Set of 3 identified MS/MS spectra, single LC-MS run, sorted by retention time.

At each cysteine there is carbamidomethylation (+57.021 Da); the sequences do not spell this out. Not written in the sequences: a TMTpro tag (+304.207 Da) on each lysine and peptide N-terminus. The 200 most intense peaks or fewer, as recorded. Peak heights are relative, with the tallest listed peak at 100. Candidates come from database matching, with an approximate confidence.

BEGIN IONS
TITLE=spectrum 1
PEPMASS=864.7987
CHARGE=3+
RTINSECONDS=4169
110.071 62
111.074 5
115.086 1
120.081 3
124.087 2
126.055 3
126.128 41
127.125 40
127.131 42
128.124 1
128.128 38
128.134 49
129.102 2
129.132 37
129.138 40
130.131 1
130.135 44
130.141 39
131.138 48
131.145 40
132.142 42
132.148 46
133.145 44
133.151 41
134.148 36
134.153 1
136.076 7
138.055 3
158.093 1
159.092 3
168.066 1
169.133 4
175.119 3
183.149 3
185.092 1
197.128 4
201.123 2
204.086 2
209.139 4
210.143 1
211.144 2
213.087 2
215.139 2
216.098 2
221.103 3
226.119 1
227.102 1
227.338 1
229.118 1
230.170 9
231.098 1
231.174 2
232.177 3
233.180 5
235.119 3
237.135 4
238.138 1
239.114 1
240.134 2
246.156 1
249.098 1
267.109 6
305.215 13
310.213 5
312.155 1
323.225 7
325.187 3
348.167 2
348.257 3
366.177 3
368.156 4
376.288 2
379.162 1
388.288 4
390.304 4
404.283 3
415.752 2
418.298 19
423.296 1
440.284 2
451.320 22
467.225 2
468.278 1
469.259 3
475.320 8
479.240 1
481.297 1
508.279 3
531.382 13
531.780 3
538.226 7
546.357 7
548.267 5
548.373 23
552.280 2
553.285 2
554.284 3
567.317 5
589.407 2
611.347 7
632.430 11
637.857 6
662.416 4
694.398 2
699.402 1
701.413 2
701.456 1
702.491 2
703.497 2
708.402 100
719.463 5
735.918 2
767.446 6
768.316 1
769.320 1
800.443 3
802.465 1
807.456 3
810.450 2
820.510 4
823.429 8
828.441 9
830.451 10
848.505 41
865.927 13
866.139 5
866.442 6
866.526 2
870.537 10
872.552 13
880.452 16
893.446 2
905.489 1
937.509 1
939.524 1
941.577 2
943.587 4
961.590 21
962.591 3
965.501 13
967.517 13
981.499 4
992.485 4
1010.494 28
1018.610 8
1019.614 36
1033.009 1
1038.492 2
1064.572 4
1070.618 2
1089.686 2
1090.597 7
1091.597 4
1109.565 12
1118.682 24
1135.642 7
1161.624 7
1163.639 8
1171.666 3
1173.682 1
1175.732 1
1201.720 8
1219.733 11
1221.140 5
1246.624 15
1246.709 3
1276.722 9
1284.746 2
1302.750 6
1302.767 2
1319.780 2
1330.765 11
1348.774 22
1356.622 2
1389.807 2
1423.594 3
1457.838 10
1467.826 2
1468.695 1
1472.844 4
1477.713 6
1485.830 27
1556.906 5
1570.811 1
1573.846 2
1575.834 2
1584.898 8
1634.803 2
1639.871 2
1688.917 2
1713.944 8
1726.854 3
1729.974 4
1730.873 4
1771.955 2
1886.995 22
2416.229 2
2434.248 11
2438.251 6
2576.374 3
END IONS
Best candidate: LLTSELGVTEHVEGDPCK
Reliability: confident, 99%
Not ruled out: none found
Observed mass: 2591.374 Da
Peak identities: 708.40 y(3) | 110.07 immonium H | 128.13 reporter | 131.14 reporter | 132.15 reporter | 133.15 reporter | 130.14 reporter | 127.13 reporter | 132.14 reporter | 126.13 reporter | 848.51 b(5) | 133.15 reporter | 129.14 reporter | 131.15 reporter | 127.13 reporter | 130.14 reporter | 128.13 reporter | 129.13 reporter | 134.15 reporter | 451.32 y(1) | 961.59 b(6) | 418.30 b(1) | 880.45 y(5) | 305.22 intact tag | 531.38 b(2) | 632.43 b(3) | 1018.61 b(7) | 823.43 y(4) | 611.35 y(2) | 111.07 immonium H M+1 | 719.46 b(4) | 390.30 a(1) | 820.51 a(5) | 368.16 int TEH | 943.59 b(6)-H2O | 962.59 b(6) M+1 | 366.18 int EHV | 348.17 int EHV-H2O | 467.23 int VTEH | 130.13 reporter | 701.46 b(4)-H2O | 128.12 reporter | 134.15 reporter

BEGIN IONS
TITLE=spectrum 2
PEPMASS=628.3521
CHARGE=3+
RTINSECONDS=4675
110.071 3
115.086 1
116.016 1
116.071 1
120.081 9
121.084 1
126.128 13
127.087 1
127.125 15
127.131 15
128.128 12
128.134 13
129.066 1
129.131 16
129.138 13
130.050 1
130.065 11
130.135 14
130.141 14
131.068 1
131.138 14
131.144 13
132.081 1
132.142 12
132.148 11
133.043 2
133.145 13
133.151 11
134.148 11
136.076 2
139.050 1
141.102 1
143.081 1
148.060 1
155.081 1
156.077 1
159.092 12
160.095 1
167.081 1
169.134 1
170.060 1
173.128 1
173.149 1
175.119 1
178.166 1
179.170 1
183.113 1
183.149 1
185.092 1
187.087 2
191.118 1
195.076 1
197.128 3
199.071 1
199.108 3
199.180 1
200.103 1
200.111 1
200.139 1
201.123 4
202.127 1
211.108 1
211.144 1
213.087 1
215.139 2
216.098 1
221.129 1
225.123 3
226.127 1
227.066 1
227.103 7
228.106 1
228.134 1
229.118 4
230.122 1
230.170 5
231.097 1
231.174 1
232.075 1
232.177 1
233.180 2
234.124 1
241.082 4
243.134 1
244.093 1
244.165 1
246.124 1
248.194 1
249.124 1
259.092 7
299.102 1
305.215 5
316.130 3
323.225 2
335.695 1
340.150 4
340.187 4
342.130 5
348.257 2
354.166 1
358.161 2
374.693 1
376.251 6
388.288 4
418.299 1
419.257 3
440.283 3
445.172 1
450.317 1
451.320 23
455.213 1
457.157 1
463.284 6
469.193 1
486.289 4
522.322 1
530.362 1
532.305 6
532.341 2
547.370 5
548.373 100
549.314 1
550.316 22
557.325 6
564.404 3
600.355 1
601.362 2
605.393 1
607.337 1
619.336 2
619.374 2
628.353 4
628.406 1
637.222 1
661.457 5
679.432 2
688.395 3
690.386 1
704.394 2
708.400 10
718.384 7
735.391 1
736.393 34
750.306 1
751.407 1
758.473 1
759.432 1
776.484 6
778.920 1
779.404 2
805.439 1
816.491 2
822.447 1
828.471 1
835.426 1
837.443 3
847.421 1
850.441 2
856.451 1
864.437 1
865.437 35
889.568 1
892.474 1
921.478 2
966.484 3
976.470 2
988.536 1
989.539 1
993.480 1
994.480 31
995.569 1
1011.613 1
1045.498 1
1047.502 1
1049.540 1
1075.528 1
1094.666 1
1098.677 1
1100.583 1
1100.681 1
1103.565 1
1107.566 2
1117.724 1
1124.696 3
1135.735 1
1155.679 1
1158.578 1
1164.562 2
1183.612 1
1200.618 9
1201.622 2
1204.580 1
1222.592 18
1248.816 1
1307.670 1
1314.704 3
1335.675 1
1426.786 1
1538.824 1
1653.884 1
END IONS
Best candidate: ASSWEELDLPK
Reliability: confident, 99%
Not ruled out: none found
Observed mass: 1882.034 Da
Peak identities: 548.37 y(2) | 865.44 b(5) | 736.39 b(4) | 994.48 b(6) | 451.32 y(1) | 550.32 b(3) | 1222.59 b(8) | 129.13 reporter | 127.13 reporter | 127.13 reporter | 131.14 reporter | 130.14 reporter | 130.14 reporter | 126.13 reporter | 133.15 reporter | 131.14 reporter | 128.13 reporter | 129.14 reporter | 132.14 reporter | 159.09 immonium W | 128.13 reporter | 134.15 reporter | 133.15 reporter | 132.15 reporter | 708.40 a(4) | 718.38 b(4)-H2O | 259.09 int EE | 776.48 y(4) | 463.28 b(2) | 532.31 b(3)-H2O | 376.25 b(1) | 305.22 intact tag | 661.46 y(3) | 201.12 int LD-CO | 628.35 p³⁺ | 340.15 int ELD-H2O | 229.12 int LD | 241.08 int EE-H2O | 225.12 int EL-H2O | 837.44 a(5) | 966.48 a(6) | 316.13 int WE | 976.47 b(6)-H2O | 215.14 int EL-CO | 358.16 int ELD | 348.26 a(1) | 1107.57 b(7) | 522.32 a(3) | 889.57 y(5) | 847.42 b(5)-H2O | 231.10 int EE-CO | 243.13 int EL | 530.36 y(2)-H2O | 758.47 y(4)-H2O | 445.17 int WEE | 1204.58 b(8)-H2O | 160.10 immonium W M+1 | 183.15 int LP-CO | 1335.68 b(9) | 211.14 int LP | 202.13 int LD-CO M+1 | 226.13 int EL-H2O M+1 | 230.12 int LD M+1

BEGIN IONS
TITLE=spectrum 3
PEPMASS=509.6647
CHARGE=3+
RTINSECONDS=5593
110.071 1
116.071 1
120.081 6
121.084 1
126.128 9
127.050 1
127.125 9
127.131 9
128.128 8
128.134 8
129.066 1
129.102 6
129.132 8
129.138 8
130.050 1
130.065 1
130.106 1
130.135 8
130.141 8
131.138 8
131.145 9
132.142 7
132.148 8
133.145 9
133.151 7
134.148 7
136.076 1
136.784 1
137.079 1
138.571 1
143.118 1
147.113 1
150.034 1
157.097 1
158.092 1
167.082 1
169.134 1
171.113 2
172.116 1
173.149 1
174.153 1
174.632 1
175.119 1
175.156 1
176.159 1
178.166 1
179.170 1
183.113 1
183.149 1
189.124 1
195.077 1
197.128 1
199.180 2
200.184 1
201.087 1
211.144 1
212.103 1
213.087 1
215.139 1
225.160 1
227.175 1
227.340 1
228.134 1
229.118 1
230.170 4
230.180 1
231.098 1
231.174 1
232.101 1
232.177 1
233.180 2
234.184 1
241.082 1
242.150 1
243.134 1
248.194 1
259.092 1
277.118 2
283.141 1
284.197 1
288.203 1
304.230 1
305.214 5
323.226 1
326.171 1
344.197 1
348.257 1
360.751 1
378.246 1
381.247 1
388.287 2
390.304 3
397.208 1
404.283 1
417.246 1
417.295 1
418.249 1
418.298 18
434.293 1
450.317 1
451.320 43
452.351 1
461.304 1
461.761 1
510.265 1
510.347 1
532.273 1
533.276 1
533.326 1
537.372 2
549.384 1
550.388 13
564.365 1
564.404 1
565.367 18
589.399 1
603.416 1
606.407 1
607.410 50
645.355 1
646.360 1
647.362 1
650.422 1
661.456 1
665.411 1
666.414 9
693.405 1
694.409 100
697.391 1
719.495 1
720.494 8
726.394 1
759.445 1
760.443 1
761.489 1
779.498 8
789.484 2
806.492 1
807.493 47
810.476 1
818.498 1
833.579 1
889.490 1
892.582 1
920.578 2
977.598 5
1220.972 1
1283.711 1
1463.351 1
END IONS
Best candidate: LFEIIGVK
Reliability: confident, 99%
Not ruled out: none found
Observed mass: 1525.972 Da
Peak identities: 694.41 b(3) | 607.41 y(3) | 807.49 b(4) | 451.32 y(1) | 565.37 b(2) | 418.30 b(1) | 550.39 y(2) | 666.41 a(3) | 131.15 reporter | 126.13 reporter | 127.13 reporter | 133.15 reporter | 127.13 reporter | 130.14 reporter | 131.14 reporter | 132.15 reporter | 129.13 reporter | 720.49 y(4) | 130.14 reporter | 128.13 reporter | 779.50 a(4) | 129.14 reporter | 128.13 reporter | 133.15 reporter | 134.15 reporter | 132.14 reporter | 129.10 int GV-CO | 120.08 immonium F | 977.60 b(6) | 305.21 intact tag | 390.30 a(1) | 171.11 int IG | 920.58 b(5) | 789.48 b(4)-H2O | 537.37 a(2) | 199.18 int II-CO | 277.12 int FE | 589.40 y(3)-H2O | 157.10 int GV | 143.12 int IG-CO | 121.08 immonium F M+1 | 434.29 y(1)-NH3 | 227.18 int II | 284.20 int IIG | 215.14 int EI-CO | 417.30 y(5)²⁺ | 833.58 y(5) | 360.75 y(4)²⁺ | 243.13 int EI | 200.18 int II-CO M+1 | 172.12 int IG M+1 | 892.58 a(5)

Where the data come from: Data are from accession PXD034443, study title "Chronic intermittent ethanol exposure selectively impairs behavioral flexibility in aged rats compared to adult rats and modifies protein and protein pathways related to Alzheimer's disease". Species of origin: Rattus norvegicus. Conditions of this sample: material: hippocampus; time: young adult (8 weeks old at start); tmt mix: ethanol gavage and water gavage rats; fraction: 23. The proteins were cleaved with trypsin. The data come from Q Exactive HF.